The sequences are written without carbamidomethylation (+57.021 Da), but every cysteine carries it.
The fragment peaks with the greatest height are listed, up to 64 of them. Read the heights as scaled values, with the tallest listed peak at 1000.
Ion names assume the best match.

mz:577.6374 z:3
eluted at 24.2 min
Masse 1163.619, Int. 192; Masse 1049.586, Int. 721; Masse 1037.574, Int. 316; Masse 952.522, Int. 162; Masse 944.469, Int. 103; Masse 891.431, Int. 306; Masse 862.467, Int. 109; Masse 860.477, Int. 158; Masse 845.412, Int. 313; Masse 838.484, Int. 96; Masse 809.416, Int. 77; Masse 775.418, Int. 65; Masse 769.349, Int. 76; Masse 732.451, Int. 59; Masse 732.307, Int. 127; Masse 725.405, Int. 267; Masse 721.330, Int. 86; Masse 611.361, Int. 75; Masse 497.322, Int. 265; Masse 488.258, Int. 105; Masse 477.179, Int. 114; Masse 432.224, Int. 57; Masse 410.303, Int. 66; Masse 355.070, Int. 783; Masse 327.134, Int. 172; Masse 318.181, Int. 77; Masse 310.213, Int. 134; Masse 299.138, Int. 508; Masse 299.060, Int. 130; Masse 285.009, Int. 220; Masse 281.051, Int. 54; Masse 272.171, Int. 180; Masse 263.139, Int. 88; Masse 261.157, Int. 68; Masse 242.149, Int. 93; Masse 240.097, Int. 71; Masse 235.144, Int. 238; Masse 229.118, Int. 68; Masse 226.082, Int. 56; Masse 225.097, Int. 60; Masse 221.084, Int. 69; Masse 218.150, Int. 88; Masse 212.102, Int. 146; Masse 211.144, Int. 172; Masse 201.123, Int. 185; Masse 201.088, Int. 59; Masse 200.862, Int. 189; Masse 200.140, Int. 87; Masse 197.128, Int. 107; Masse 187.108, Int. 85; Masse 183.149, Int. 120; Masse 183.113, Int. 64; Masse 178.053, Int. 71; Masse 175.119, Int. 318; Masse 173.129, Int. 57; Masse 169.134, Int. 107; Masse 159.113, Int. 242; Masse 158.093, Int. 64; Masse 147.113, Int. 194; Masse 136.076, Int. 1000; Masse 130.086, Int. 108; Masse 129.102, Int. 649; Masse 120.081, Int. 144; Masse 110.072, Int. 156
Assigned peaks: 175.12 is y(1), 272.17 is y(2), 497.32 is y(4), 611.36 is y(5), 725.41 is y(6), 838.48 is y(7), 952.52 is y(8), 1049.59 is y(9), 1163.62 is y(10), 327.13 is b(2), 158.09 is y(1)-NH3, 299.14 is a(2), 136.08 is imm Y
Putative peptide: YYIQNPNINNPKPR
ID confidence: secure
Not ruled out: n/a
Modifications: none | Molecular formula: C78H119N23O22 | Precursor mass error: +0.2 ppm | Intensity explained: 35% | Backbone bonds with an ion: 10 of 13 | Species: Apis mellifera | Precursor neutral mass: 1729.890 Da | Stretches of unproven order: I3-Q4, P11-K12

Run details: Material from Apis mellifera was analysed. Proteins were digested with trypsin. Instrument = Q Exactive.